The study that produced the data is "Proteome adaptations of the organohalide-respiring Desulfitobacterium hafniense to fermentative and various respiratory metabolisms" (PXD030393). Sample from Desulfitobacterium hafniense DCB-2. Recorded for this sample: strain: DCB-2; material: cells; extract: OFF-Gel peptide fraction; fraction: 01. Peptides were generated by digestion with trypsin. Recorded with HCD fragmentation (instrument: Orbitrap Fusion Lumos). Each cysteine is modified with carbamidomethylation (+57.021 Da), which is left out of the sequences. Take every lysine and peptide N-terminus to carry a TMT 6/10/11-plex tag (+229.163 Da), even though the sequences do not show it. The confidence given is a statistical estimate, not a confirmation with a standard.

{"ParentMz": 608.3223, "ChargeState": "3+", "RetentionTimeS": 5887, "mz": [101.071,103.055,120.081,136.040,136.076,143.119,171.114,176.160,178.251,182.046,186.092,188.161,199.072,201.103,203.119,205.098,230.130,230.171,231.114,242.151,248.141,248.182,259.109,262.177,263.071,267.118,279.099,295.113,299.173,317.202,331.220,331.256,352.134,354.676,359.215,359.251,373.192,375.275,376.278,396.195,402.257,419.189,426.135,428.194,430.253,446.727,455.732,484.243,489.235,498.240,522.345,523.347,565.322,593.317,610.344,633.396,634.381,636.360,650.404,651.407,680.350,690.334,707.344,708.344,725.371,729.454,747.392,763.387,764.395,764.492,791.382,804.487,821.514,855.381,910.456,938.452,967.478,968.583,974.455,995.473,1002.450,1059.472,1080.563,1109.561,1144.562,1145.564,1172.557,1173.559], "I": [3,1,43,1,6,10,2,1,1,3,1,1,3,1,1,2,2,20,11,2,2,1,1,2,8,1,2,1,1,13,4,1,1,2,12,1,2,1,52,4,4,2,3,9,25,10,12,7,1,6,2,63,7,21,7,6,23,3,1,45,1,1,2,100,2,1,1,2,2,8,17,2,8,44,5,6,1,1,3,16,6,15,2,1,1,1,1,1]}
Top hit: EAYDM[Oxidation]FGIQFK
ID confidence: almost certain, 99%
Formula: C79[13C]8H129N15[15N]2O23S
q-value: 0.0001
Source protein: NADH-quinone oxidoreductase subunit C (nuoC, B8FRK5)
Position in protein: 112-122
Species: Desulfitobacterium hafniense
Measured neutral mass: 1821.945 Da
Ion assignments: 376.278 y1+, 523.347 y2+, 262.177 y2++, 651.407 y3+, 764.492 y4+, 821.514 y5+, 968.583 y6+, 359.215 b1+, 430.253 b2+, 593.317 b3+, 708.344 b4+, 855.381 b5+, 1002.450 b6+, 1059.472 b7+, 1172.557 b8+, 359.251 y1-NH3+, 633.396 y3-H2O+, 634.381 y3-NH3+, 804.487 y5-NH3+, 690.334 b4-H2O+, 791.382 b5-CH4SO+, 938.452 b6-CH4SO+, 995.473 b7-CH4SO+, 331.220 a1+, 402.257 a2+, 565.322 a3+, 680.350 a4+, 974.455 a6+, 1144.562 a8+, 143.119 int. GI-CO, 171.114 int. GI, 205.098 int. FG, 242.151 int. IQ, 263.071 int. DM[Oxidation], 267.118 int. M[Oxidation]F-CO, 279.099 int. YD, 295.113 int. M[Oxidation]F, 299.173 int. GIQ, 352.134 int. M[Oxidation]FG, 426.135 int. YDM[Oxidation], 101.071 immonium Q, 120.081 immonium F, 136.076 immonium Y, 230.171 tag ion, 1145.564 a8+ isotope, 1173.559 b8+ isotope